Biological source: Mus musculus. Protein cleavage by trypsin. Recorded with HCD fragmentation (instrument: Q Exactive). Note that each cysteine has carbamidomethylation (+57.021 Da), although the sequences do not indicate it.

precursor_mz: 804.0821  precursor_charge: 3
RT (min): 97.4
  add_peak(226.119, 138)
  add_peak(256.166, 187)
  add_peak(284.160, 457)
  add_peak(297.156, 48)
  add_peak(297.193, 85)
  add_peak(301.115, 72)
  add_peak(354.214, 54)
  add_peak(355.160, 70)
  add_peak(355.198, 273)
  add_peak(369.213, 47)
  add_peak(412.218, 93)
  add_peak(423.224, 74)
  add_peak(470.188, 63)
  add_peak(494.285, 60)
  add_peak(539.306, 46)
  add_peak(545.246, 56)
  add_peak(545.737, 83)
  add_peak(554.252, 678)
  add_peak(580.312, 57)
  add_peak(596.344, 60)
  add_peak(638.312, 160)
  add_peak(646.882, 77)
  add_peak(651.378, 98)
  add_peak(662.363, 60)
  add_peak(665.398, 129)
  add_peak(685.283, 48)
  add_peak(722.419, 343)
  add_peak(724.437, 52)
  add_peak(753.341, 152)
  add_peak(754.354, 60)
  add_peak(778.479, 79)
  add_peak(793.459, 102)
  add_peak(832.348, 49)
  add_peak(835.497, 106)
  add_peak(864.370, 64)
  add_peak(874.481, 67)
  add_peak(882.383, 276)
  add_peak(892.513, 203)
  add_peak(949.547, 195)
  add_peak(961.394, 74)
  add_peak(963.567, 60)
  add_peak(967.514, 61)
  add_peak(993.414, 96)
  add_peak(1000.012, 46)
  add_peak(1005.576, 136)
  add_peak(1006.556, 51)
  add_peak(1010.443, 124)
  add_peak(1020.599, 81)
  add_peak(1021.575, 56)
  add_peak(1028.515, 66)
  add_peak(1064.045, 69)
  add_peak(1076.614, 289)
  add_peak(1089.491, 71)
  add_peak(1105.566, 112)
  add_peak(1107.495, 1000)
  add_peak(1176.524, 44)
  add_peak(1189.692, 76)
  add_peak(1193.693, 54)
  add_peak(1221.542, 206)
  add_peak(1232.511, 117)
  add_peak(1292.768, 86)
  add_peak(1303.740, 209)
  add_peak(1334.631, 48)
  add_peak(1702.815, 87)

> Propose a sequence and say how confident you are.
[Acetyl]-AGLAGPAKPSLALNPQEDSQFEK - 99%

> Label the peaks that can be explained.
mz,ion
423.22,y3+
638.31,y5+
753.34,y6+
882.38,y7+
1010.44,y8+
1107.50,y9+
554.25,y9++
1221.54,y10+
1334.63,y11+
1702.82,y15+
1000.01,y18++
1028.52,y19++
1064.05,y20++
284.16,b3+
355.20,b4+
412.22,b5+
580.31,b7+
1005.58,b11+
1076.61,b12+
1189.69,b13+
1303.74,b14+
864.37,y7-H2O+
993.41,y8-NH3+
1089.49,y9-H2O+
545.25,y9-H2O++
545.74,y9-NH3++
874.48,b10-H2O+
494.29,b11-H2O++
256.17,a3+
226.12,internal PQ
297.16,internal AGPA
297.19,internal PAK
354.21,internal GPAK
355.16,internal PQE
369.21,internal PSLA
470.19,internal PQED
596.34,internal PSLALN
685.28,internal PQEDSQ

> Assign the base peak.
The ion y9+ accounts for m/z 1107.495: the last 9 residues (PQEDSQFEK), charge 1+.